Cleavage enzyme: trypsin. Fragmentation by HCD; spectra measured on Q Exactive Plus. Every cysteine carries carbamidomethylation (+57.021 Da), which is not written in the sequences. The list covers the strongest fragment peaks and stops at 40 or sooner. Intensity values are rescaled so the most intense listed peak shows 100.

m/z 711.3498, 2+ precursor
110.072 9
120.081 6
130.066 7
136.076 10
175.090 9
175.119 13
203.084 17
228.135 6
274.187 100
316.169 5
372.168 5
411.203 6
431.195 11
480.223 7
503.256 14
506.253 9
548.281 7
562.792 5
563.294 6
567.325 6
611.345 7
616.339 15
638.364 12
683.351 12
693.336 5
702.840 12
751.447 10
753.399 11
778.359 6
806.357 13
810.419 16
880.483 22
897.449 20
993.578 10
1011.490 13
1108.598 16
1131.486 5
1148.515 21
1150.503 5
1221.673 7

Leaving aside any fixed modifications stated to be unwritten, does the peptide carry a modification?
Yes, it bears cyclisation to pyroglutamate on the N-terminus.

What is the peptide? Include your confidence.
[Gln->pyro-Glu]-QWLNSGHINDVR (firm, 99%)

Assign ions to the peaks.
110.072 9 immonium H
120.081 6 unassigned
130.066 7 unassigned
136.076 10 unassigned
175.090 9 unassigned
175.119 13 y1
203.084 17 unassigned
228.135 6 LN internal
274.187 100 y2
316.169 5 unassigned
372.168 5 unassigned
411.203 6 b3
431.195 11 unassigned
480.223 7 HIND internal
503.256 14 y4
506.253 9 y9²⁺
548.281 7 unassigned
562.792 5 y10²⁺
563.294 6 y10²⁺ isotope
567.325 6 unassigned
611.345 7 unassigned
616.339 15 y5
638.364 12 unassigned
683.351 12 unassigned
693.336 5 unassigned
702.840 12 p-NH3²⁺
751.447 10 unassigned
753.399 11 y6
778.359 6 a7
806.357 13 b7
810.419 16 y7
880.483 22 unassigned
897.449 20 y8
993.578 10 unassigned
1011.490 13 y9
1108.598 16 unassigned
1131.486 5 b10-NH3
1148.515 21 b10
1150.503 5 unassigned
1221.673 7 unassigned